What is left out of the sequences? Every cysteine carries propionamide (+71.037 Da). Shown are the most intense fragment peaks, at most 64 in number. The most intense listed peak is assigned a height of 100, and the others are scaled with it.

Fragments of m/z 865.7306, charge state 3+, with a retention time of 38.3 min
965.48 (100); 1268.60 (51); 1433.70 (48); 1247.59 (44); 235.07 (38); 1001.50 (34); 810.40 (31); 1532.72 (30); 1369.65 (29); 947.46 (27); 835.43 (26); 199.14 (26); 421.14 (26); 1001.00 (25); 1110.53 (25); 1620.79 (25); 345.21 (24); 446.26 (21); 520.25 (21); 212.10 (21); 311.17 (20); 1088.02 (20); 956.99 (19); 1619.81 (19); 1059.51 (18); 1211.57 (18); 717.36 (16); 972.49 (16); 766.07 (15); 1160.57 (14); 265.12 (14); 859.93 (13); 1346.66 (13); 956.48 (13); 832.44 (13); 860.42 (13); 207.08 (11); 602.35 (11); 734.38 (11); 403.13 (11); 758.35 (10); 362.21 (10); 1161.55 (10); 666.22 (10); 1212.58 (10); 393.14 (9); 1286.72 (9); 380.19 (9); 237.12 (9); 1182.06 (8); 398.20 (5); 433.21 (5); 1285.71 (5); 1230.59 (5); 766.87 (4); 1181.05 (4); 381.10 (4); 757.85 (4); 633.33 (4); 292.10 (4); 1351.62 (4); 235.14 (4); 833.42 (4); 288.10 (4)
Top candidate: M(+15.99)SGECAPNVSVSVSTSHTTISGGGSR (confidence 0.99)
Modified residues: oxidation on M1 | Elemental formula: C102H171N33O42S2 | Explained intensity: 60% | Protein: Keratin, type II cytoskeletal 1 (KRT1, P04264) | Protein positions: 493-518
Fragment ions:
965.48 (100) (y20(2+)); 1268.60 (51) (n/a); 1433.70 (48) (y15); 1247.59 (44) (y13); 235.07 (38) (b2); 1001.50 (34) (y21(2+) 13C); 810.40 (31) (y17(2+)); 1532.72 (30) (n/a); 1369.65 (29) (n/a); 947.46 (27) (n/a); 835.43 (26) (y9); 199.14 (26) (n/a); 421.14 (26) (b4); 1001.00 (25) (y21(2+)); 1110.53 (25) (n/a); 1620.79 (25) (n/a); 345.21 (24) (n/a); 446.26 (21) (n/a); 520.25 (21) (y6); 212.10 (21) (PN internal); 311.17 (20) (PNV internal); 1088.02 (20) (y22(2+)); 956.99 (19) (y20-NH3(2+)); 1619.81 (19) (y17); 1059.51 (18) (y11); 1211.57 (18) (n/a); 717.36 (16) (y15(2+)); 972.49 (16) (y10); 766.07 (15) (n/a); 1160.57 (14) (y12); 265.12 (14) (n/a); 859.93 (13) (y18(2+)); 1346.66 (13) (y14); 956.48 (13) (y20-H2O(2+)); 832.44 (13) (n/a); 860.42 (13) (n/a); 207.08 (11) (a2); 602.35 (11) (n/a); 734.38 (11) (y8); 403.13 (11) (b4-H2O); 758.35 (10) (n/a); 362.21 (10) (n/a); 1161.55 (10) (n/a); 666.22 (10) (b6); 1212.58 (10) (n/a); 393.14 (9) (a4); 1286.72 (9) (n/a); 380.19 (9) (n/a); 237.12 (9) (n/a); 1182.06 (8) (n/a); 398.20 (5) (PNVS internal); 433.21 (5) (y5); 1285.71 (5) (n/a); 1230.59 (5) (y13-NH3); 766.87 (4) (y16(2+)); 1181.05 (4) (y24(2+)); 381.10 (4) (n/a); 757.85 (4) (n/a); 633.33 (4) (y7); 292.10 (4) (b3); 1351.62 (4) (n/a); 235.14 (4) (n/a); 833.42 (4) (n/a); 288.10 (4) (n/a)

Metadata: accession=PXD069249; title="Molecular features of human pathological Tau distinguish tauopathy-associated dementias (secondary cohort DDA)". The biological material was derived from Homo sapiens. The sample: material: brain tissue, Brodmann area 39; extract: sarkosyl-insoluble fraction; clinical group: Pick's disease. The proteins were cleaved with trypsin. Run on Q Exactive HF, fragmented with HCD.